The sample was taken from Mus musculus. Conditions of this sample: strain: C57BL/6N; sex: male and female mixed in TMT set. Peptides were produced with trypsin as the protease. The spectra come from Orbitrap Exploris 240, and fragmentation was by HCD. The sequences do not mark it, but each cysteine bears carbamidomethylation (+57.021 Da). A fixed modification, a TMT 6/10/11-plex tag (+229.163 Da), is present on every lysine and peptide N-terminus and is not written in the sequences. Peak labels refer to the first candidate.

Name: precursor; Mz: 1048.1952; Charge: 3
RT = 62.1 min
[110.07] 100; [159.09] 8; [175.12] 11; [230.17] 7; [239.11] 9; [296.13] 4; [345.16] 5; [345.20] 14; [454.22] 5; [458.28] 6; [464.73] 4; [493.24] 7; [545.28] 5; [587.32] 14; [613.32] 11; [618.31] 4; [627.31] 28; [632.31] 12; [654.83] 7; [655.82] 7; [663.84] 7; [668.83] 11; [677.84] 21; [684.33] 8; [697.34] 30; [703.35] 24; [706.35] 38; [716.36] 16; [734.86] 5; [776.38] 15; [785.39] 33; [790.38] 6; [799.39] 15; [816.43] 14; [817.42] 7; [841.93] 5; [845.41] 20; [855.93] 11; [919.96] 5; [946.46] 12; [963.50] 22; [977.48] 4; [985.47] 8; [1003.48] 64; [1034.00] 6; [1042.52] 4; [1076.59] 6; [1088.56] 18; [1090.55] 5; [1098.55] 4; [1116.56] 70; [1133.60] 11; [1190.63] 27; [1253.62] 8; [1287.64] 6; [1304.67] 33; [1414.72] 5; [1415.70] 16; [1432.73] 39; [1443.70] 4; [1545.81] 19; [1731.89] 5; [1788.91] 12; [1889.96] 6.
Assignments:
175.12  y1
545.28  y4
632.31  y5
703.35  y6
816.43  y7
963.50  y8
1076.59  y9
1133.60  y10
1190.63  y11
1304.67  y12
1432.73  y13
1545.81  y14
1731.89  y15
1788.91  y16
1889.96  y17
345.20  b1
458.28  b2
587.32  b3
716.36  b4
845.41  b5
946.46  b6
1003.48  b7
1116.56  b8
1253.62  b9
627.31  b9^2
677.84  b10^2
706.35  b11^2
799.39  b12^2
855.93  b13^2
919.96  b14^2
1034.00  b17^2
1090.55  b18^2
1287.64  y12-17
1414.72  y13-18
1415.70  y13-17
985.47  b7-18
1098.55  b8-18
618.31  b9-18^2
668.83  b10-18^2
697.34  b11-18^2
790.38  b12-18^2
1088.56  a8
1042.52  p-17^3
239.11  internal HT
296.13  internal HTG
345.16  internal TGW
110.07  immonium H
159.09  immonium W
230.17  whole tag
Best hit: DLEEETGLHTGWIQNGGLFIASNQQR
Assignment confidence: near certain, 99%
Molecular formula: C134[13C]4H213N38[15N]O45
Theoretical neutral mass: 3141.5682 Da
Error: -1.4 ppm
Cleavages seen: 23 of 25
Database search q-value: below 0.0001
Source protein: Sarcosine dehydrogenase, mitochondrial (Sardh, Q99LB7)
Protein positions: 137-162
Taxon: Mus musculus
Observed mass: 3141.564 Da
Residues the ladder does not order: N23-Q25